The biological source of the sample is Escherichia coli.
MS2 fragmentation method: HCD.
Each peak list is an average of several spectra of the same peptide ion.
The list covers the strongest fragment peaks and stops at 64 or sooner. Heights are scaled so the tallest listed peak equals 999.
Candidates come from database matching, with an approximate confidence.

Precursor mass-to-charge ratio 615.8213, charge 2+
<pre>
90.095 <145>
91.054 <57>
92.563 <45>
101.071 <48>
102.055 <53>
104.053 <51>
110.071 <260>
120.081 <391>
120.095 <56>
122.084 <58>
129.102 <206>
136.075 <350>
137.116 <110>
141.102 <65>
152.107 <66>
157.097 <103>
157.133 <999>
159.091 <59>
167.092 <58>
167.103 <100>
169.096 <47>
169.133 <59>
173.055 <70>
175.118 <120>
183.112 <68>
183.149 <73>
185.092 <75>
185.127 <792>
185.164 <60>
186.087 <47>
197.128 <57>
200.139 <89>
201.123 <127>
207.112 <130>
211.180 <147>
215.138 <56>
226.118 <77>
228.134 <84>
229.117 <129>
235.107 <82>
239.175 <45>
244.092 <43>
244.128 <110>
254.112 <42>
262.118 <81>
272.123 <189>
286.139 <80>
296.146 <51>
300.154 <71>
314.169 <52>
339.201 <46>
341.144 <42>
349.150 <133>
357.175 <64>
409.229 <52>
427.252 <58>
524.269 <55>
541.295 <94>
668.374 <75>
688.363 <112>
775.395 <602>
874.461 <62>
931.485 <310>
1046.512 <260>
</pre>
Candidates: {"ALDGVSFNLER[Label:13C(6)15N(4)]": "99%"}
Modified residues: a heavy SILAC label on R11; Chemical formula: C47[13C]6H85N11[15N]4O18; Theoretical neutral mass: 1229.6280 Da; Share of listed intensity explained: 67%; Backbone bonds with an ion: 9 of 10; Protein: Dipeptide transport ATP-binding protein DppF (dppF, P37313); Residues: 37-47; Taxon: Escherichia coli; Stretches of unproven order: A1-L2
Assignments: 157.133 [a2+]; 185.127 [b2+]; 775.395 [y6+]; 120.081 [Imm-F]; 931.485 [y8+]; 1046.512 [b10+]; 129.102 [internal GV-CO]; 272.123 [internal DGV]; 349.150 [internal SFN]; 207.112 [internal SF-CO]; 229.117 [internal LD]; 201.123 [internal LD-CO]; 688.363 [y5+]; 244.128 [internal GVS]; 157.097 [internal GV]; 541.295 [y4+]; 200.139 [internal NL-CO]; 228.134 [internal NL]; 235.107 [internal SF]; 262.118 [internal FN]; 286.139 [internal LDG]; 226.118 [internal GVS-H2O]; 300.154 [b3+]; 173.055 [internal DG]; 357.175 [b4+]; 874.461 [y7+]; 427.252 [y3+]; 524.269 [y4-NH3+]; 102.055 [Imm-E]; 314.169 [y2+]